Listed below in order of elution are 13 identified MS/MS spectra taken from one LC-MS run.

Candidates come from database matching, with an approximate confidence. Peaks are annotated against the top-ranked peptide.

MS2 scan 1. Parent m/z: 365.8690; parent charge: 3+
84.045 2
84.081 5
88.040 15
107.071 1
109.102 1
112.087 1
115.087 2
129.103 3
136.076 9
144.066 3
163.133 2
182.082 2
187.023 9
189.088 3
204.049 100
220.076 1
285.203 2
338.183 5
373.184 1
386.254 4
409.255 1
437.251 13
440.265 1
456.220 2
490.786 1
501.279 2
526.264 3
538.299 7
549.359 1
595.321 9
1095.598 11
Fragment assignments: 182.082: y1; 338.183: y2; 437.251: y3; 538.299: y4; 595.321: y5; 440.265: y7^2+; 490.786: y8^2+; 373.184: b3; 501.279: b4; 88.040: a1; 189.088: a2; 1095.598: precursor; 386.254: internal-TRK; 84.081: imm(K-NH3); 112.087: imm(R-NH3); 136.076: imm(Y)
Peptide call: DTRKGTVRY [near certain]
Elemental formula: C46H78N16O15
Species: Homo sapiens

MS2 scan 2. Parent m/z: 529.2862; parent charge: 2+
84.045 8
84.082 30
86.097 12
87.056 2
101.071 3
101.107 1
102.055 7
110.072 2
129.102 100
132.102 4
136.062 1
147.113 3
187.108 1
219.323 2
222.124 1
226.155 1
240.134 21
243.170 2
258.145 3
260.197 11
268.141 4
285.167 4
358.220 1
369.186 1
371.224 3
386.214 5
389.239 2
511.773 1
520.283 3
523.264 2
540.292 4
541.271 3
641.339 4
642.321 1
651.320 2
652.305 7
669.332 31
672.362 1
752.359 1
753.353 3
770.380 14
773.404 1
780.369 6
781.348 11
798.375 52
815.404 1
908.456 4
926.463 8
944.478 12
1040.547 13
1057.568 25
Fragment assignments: 132.102: y1; 260.197: y2; 389.239: y3; 672.362: y6; 773.404: y7; 285.167: b2; 386.214: b3; 540.292: b5; 669.332: b6; 798.375: b7; 926.463: b8; 243.170: y2-NH3; 371.224: y3-H2O; 268.141: b2-NH3; 369.186: b3-NH3; 523.264: b5-NH3; 651.320: b6-H2O; 652.305: b6-NH3; 780.369: b7-H2O; 781.348: b7-NH3; 908.456: b8-H2O; 101.071: a1; 358.220: a3; 641.339: a6; 770.380: a7; 520.283: precursor-H2O^2+; 1057.568: precursor; 240.134: internal-EK-H2O; 258.145: internal-EK; 84.045: imm(E-H2O); 84.082: imm(K-NH3); 86.097: imm(L/I); 101.107: imm(K); 102.055: imm(E)
Peptide call: QRTPGEEKI [near certain]
Elemental formula: C44H76N14O16
Species: Homo sapiens

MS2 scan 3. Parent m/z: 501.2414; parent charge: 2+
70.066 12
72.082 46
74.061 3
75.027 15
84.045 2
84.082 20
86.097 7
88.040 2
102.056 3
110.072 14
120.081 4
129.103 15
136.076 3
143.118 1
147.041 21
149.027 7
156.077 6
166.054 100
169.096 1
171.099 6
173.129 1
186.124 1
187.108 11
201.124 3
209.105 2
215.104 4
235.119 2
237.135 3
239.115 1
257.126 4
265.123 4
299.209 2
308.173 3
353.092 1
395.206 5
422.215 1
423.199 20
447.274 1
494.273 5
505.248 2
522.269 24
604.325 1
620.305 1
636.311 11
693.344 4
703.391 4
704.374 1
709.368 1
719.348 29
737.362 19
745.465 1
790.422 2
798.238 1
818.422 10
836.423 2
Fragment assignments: 166.054: y1; 265.123: y2; 215.104: b2; 423.199: b4; 522.269: b5; 636.311: b6; 737.362: b7; 836.423: b8; 102.056: y1-CH4SO; 201.124: y2-CH4SO; 719.348: b7-H2O; 818.422: b8-H2O; 88.040: a1; 187.108: a2; 395.206: a4; 494.273: a5; 709.368: a7; 209.105: internal-AH; 237.135: internal-HV; 308.173: internal-VAH; 422.215: internal-AHVN; 72.082: imm(V); 74.061: imm(T); 110.072: imm(H)
Peptide call: DVAHVNTVM(+15.99) [near certain]
Elemental formula: C41H68N12O15S
Species: Homo sapiens

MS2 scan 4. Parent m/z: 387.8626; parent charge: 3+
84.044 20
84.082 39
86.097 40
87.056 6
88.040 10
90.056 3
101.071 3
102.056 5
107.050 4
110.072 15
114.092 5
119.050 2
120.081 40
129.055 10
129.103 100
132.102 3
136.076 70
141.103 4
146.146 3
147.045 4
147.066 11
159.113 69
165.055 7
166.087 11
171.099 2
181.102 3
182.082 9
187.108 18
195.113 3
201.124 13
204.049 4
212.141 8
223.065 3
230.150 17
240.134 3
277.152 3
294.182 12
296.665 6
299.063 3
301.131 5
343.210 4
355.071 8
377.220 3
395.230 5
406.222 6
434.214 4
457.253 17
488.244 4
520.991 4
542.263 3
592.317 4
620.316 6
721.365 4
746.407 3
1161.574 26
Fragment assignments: 166.087: y1; 294.182: y2; 395.230: y3; 542.263: y4; 488.244: y7^2+; 187.108: b2; 343.210: b3; 457.253: b4; 620.316: b5; 277.152: y2-NH3; 377.220: y3-H2O; 159.113: a2; 1161.574: precursor; 434.214: internal-RNY; 84.082: imm(K-NH3); 87.056: imm(N); 120.081: imm(F); 136.076: imm(Y)
Peptide call: SVRNYM(+15.99)TKF [near certain]
Elemental formula: C51H80N14O15S
Species: Homo sapiens

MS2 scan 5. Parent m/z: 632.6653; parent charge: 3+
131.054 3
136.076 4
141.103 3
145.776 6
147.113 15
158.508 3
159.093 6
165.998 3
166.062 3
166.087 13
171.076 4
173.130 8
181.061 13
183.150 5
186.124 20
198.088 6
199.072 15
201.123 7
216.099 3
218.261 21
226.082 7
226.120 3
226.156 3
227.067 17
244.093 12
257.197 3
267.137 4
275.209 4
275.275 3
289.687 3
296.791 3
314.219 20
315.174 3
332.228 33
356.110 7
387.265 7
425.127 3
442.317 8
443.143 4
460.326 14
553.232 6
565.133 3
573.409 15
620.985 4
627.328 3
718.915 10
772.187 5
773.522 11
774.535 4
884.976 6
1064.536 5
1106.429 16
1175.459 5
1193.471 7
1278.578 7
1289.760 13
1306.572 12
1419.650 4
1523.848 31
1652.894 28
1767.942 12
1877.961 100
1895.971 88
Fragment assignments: 147.113: y1; 275.209: y2; 332.228: y3; 460.326: y4; 573.409: y5; 773.522: y7; 387.265: y7^2+; 1289.760: y12; 718.915: y13^2+; 1523.848: y14; 1652.894: y15; 1767.942: y16; 244.093: b2; 257.197: y2-H2O; 314.219: y3-H2O; 442.317: y4-H2O; 226.082: b2-H2O; 227.067: b2-NH3; 356.110: b3-NH3; 443.143: b4-NH3; 1106.429: b10-NH3; 553.232: b10-H2O^2+; 1193.471: b11-NH3; 1306.572: b12-NH3; 1419.650: b13-NH3; 216.099: a2; 173.130: internal-SL-CO; 186.124: internal-KG; 201.123: internal-SL
Peptide call: QDESFTRGSDSLIKGKK [near certain]
Elemental formula: C80H134N24O29
Species: Homo sapiens

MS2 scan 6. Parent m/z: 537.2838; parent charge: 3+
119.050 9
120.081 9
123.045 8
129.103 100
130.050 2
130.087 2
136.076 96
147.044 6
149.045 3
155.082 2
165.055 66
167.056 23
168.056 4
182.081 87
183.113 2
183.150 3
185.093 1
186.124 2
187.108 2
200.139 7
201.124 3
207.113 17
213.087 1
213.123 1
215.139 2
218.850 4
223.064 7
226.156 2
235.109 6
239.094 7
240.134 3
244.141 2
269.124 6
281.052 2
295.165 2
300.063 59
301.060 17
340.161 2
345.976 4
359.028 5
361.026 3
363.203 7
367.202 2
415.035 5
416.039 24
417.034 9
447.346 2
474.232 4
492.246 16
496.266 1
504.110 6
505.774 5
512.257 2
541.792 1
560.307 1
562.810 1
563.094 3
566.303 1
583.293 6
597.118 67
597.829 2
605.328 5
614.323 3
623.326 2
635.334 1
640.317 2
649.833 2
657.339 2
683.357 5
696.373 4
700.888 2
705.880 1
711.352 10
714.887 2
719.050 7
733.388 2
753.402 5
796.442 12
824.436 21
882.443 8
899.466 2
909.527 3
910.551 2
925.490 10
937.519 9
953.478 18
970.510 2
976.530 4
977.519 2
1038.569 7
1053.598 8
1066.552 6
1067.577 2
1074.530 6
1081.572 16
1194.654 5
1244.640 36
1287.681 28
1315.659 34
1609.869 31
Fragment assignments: 182.081: y1; 295.165: y2; 235.109: b2; 363.203: b3; 492.246: b4; 605.328: b5; 733.388: b6; 367.202: b6^2+; 976.530: b8; 1244.640: b11; 714.887: b13^2+; 474.232: b4-H2O; 649.833: b12-NH3^2+; 705.880: b13-H2O^2+; 207.113: a2; 269.124: internal-PGN; 340.161: internal-PGNA; 136.076: imm(Y)
Peptide call: YAKEIQSRPGNALY [near certain]
Elemental formula: C72H112N20O22
Species: Homo sapiens

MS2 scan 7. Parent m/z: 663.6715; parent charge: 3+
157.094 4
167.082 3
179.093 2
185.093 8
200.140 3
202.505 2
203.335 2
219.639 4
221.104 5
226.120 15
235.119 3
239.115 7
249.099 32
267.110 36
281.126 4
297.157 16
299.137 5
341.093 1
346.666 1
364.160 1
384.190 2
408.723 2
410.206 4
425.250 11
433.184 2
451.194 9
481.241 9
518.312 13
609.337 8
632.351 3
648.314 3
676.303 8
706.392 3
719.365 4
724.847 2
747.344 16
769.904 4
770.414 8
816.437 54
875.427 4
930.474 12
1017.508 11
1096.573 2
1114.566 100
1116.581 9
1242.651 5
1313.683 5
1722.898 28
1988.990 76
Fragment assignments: 518.312: y4; 632.351: y5; 816.437: y7; 408.723: y7^2+; 930.474: y8; 1017.508: y9; 1114.566: y10; 1242.651: y11; 1313.683: y12; 769.904: y14^2+; 1722.898: y16; 267.110: b2; 364.160: b3; 451.194: b4; 676.303: b6; 747.344: b7; 875.427: b8; 1096.573: y10-H2O; 249.099: b2-H2O; 433.184: b4-H2O; 239.115: a2; 1988.990: precursor; 167.082: internal-PS-H2O; 185.093: internal-PS; 200.140: internal-AK; 226.120: internal-PQ; 235.119: internal-HP; 281.126: internal-PSN-H2O; 297.157: internal-PQA; 299.137: internal-PSN; 384.190: internal-SPQA; 410.206: internal-PSPQ; 425.250: internal-PQAK; 481.241: internal-PSPQA; 609.337: internal-PSPQAK
Peptide call: (+42.01)-SHPSPQAKPSNPSNPRVF [near certain]
Elemental formula: C87H133N27O27
Species: Homo sapiens

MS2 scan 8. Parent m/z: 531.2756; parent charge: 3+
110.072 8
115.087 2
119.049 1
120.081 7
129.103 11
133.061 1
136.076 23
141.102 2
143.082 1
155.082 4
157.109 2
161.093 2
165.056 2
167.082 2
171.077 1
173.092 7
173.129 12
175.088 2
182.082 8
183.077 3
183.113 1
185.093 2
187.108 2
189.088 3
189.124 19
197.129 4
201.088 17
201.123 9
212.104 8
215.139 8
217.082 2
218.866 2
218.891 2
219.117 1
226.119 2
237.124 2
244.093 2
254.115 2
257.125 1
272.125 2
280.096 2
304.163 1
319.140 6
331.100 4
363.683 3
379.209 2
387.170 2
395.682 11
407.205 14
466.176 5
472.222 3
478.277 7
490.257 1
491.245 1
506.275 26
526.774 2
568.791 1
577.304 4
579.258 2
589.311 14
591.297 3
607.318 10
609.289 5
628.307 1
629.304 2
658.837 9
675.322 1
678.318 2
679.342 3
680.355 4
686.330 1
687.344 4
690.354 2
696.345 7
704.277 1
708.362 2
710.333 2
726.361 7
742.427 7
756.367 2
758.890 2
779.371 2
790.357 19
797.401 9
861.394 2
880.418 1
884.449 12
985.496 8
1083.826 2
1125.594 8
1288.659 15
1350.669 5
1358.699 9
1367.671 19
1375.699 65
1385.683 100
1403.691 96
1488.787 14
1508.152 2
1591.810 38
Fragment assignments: 189.124: y2; 797.401: y7; 884.449: y8; 985.496: y9; 407.205: b3; 506.275: b4; 607.318: b5; 304.163: b5^2+; 708.362: b6; 526.774: b9^2+; 577.304: b10^2+; 658.837: b11^2+; 1403.691: b12; 758.890: b13^2+; 679.342: y6-NH3; 589.311: b5-H2O; 690.354: b6-H2O; 568.791: b10-NH3^2+; 1385.683: b12-H2O; 379.209: a3; 478.277: a4; 1375.699: a12; 1591.810: precursor; 161.093: internal-TS-CO; 171.077: internal-TS-H2O; 173.129: internal-VT-CO; 183.113: internal-VT-H2O; 189.088: internal-TS; 201.123: internal-VT; 136.076: imm(Y)
Peptide call: RSYVTTSTRTYSLG [near certain]
Elemental formula: C68H110N20O24
Species: Homo sapiens

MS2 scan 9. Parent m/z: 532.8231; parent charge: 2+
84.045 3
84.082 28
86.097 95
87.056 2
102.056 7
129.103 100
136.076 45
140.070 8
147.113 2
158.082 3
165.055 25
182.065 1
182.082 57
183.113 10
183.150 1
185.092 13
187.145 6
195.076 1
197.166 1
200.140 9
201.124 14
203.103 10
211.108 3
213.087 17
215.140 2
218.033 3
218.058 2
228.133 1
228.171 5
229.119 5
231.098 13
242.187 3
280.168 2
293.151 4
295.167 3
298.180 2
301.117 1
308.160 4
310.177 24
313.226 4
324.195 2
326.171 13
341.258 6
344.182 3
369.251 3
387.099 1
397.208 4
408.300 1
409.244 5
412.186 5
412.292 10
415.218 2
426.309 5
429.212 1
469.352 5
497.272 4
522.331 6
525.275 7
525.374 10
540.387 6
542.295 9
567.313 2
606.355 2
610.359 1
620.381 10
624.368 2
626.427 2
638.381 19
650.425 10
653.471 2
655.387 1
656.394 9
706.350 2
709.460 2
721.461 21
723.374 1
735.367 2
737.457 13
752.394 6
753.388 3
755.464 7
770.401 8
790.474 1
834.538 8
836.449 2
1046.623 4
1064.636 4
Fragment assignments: 182.082: y1; 310.177: y2; 409.244: y3; 522.331: y4; 650.425: y5; 721.461: y6; 834.538: y7; 231.098: b2; 344.182: b3; 415.218: b4; 656.394: b6; 755.464: b7; 293.151: y2-NH3; 213.087: b2-H2O; 326.171: b3-H2O; 397.208: b4-H2O; 638.381: b6-H2O; 737.457: b7-H2O; 102.056: a1; 203.103: a2; 1064.636: precursor; 187.145: internal-TI-CO; 200.140: internal-AK; 215.140: internal-TI; 228.171: internal-VK; 242.187: internal-KL; 313.226: internal-IAK; 341.258: internal-KLV; 412.292: internal-AKLV; 426.309: internal-IAKL; 469.352: internal-KLVK; 84.045: imm(E-H2O); 84.082: imm(K-NH3); 86.097: imm(L/I); 136.076: imm(Y)
Peptide call: ETIAKLVKY [near certain]
Elemental formula: C50H85N11O14
Species: Homo sapiens

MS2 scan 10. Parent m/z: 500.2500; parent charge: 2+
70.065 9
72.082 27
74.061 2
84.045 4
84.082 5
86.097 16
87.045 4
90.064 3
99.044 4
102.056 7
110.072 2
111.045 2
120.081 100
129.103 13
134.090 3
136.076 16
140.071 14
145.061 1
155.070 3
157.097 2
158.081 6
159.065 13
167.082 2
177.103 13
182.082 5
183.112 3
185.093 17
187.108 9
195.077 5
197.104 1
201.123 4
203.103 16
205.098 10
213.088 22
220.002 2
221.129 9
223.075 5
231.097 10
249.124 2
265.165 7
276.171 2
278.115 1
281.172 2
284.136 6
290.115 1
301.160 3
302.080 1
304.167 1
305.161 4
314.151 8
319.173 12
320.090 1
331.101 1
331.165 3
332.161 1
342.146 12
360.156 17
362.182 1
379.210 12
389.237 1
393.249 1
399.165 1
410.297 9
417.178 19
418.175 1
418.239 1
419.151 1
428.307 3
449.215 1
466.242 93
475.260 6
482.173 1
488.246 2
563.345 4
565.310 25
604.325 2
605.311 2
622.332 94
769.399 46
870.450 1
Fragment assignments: 379.210: y3; 466.242: y4; 565.310: y5; 622.332: y6; 769.399: y7; 870.450: y8; 231.097: b2; 305.161: y2-NH3; 362.182: y3-NH3; 449.215: y4-NH3; 604.325: y6-H2O; 605.311: y6-NH3; 213.088: b2-H2O; 360.156: b3-H2O; 417.178: b4-H2O; 102.056: a1; 203.103: a2; 129.103: internal-GV-CO; 145.061: internal-SG; 157.097: internal-GV; 177.103: internal-FG-CO; 187.108: internal-VS; 205.098: internal-FG; 221.129: internal-TF-CO; 249.124: internal-TF; 301.160: internal-SGR; 304.167: internal-FGV; 72.082: imm(V); 74.061: imm(T); 84.045: imm(E-H2O); 120.081: imm(F)
Peptide call: ETFGVSGRF [near certain]
Elemental formula: C45H66N12O14
Species: Homo sapiens

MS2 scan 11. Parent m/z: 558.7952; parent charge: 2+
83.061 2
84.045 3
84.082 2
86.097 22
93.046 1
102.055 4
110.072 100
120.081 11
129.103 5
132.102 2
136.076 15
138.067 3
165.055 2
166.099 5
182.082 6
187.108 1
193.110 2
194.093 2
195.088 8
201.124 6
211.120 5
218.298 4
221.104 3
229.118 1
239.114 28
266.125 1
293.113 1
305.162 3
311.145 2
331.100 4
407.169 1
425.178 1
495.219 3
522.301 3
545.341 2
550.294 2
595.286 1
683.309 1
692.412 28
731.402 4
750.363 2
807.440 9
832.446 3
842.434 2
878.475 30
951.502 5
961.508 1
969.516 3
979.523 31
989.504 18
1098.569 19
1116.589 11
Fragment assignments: 522.301: y4; 692.412: y6; 807.440: y7; 878.475: y8; 979.523: y9; 239.114: b2; 425.178: b4; 595.286: b6; 951.502: b9; 305.162: y2-NH3; 961.508: y9-H2O; 221.104: b2-H2O; 407.169: b4-H2O; 211.120: a2; 1116.589: precursor; 201.124: internal-IS; 86.097: imm(L/I); 110.072: imm(H); 120.081: imm(F)
Peptide call: HTADGISIRF [near certain]
Elemental formula: C49H77N15O15
Species: Homo sapiens

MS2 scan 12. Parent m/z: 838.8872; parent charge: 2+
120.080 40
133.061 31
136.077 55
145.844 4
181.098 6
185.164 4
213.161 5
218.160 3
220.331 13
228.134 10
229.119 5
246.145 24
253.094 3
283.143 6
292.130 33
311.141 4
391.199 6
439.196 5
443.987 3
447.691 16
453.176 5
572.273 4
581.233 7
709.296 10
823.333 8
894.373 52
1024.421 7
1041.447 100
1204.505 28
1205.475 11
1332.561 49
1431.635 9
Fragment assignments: 133.061: y1; 246.145: y2; 253.094: b2; 453.176: b4; 581.233: b5; 709.296: b6; 823.333: b7; 894.373: b8; 447.691: b8^2+; 1041.447: b9; 1204.505: b10; 1332.561: b11; 1431.635: b12; 228.134: y2-H2O; 229.119: y2-NH3; 1024.421: b9-NH3; 185.164: internal-VL-CO; 213.161: internal-VL; 283.143: internal-FY-CO; 292.130: internal-YQ; 311.141: internal-FY; 391.199: internal-YQV; 439.196: internal-FYQ; 120.080: imm(F); 136.077: imm(Y)
Peptide call: HDEAQQNAFYQVLN [near certain]
Elemental formula: C73H105N21O25
Species: Staphylococcus aureus

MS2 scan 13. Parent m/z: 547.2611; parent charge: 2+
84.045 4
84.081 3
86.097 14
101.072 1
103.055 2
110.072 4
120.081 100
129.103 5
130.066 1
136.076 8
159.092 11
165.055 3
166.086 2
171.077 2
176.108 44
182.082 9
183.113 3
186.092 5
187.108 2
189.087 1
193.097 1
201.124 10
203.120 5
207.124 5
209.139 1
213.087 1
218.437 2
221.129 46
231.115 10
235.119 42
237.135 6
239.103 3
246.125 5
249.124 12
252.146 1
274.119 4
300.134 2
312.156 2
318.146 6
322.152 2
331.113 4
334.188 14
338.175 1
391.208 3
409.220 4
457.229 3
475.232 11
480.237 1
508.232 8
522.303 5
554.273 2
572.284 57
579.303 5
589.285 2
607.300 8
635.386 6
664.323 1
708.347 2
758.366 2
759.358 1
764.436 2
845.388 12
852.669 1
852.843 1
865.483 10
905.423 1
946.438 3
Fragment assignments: 182.082: y1; 239.103: y2; 338.175: y3; 475.232: y4; 572.284: y5; 758.366: y6; 946.438: y8; 249.124: b2; 231.115: b2-H2O; 318.146: b3-H2O; 221.129: a2; 171.077: internal-TS-H2O; 189.087: internal-TS; 207.124: internal-PH-CO; 209.139: internal-HV-CO; 235.119: internal-PH; 237.135: internal-HV; 246.125: internal-SW-CO; 274.119: internal-SW; 334.188: internal-PHV; 391.208: internal-PHVG; 508.232: internal-SWPH; 110.072: imm(H); 120.081: imm(F); 136.076: imm(Y); 159.092: imm(W)
Peptide call: FTSWPHVGY [near certain]
Elemental formula: C54H68N12O13
Species: Homo sapiens

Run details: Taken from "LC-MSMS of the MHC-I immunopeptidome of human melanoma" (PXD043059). The sample was obtained from Homo sapiens. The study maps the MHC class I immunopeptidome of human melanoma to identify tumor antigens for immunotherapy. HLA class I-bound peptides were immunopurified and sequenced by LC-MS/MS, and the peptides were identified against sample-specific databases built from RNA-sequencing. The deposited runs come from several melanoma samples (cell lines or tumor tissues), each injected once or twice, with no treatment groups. Keep in mind that nobody digested this sample with a protease before measuring it. The data come from orbitrap.